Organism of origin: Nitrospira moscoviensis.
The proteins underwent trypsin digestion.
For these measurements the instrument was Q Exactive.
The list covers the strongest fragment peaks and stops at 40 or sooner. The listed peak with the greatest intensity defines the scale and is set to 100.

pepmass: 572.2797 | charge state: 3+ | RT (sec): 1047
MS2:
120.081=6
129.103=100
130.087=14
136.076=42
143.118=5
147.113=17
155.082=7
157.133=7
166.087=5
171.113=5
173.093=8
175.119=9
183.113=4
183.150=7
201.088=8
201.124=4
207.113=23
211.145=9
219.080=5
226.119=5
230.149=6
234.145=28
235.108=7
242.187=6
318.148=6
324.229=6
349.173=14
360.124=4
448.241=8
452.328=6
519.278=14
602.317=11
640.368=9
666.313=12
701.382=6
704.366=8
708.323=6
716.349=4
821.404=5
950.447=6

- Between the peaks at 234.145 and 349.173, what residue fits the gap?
  The residue matching the gap of 115.028 is aspartate (D), residue mass 115.027.

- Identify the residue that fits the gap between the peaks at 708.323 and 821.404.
  Taking the difference yields 113.081, in agreement with leucine or isoleucine (L/I), residue mass 113.084.

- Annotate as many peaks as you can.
  147.113: y1 +K, 234.145: y2 +S, 349.173: y3 +D, 448.241: y4 +V, 519.278: y5 +A, 666.313: y6 +M[Oxidation], 235.108: b2 +AY, 708.323: b6, 821.404: b7 +L, 950.447: b8 +E, 129.103: y1-18, 130.087: y1-17, 166.087: y3-18^2, 602.317: y6-64, 701.382: y7-64, 318.148: b3-18, 207.113: a2, 143.118: internal AV-28, 171.113: internal AV, 219.080: internal M[Oxidation]A, 230.149: internal TK, 136.076: imm(Y)

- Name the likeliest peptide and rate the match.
  AYTKDELEVM[Oxidation]AVDSK [confident]

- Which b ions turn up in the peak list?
  b2, b6, b7 and b8.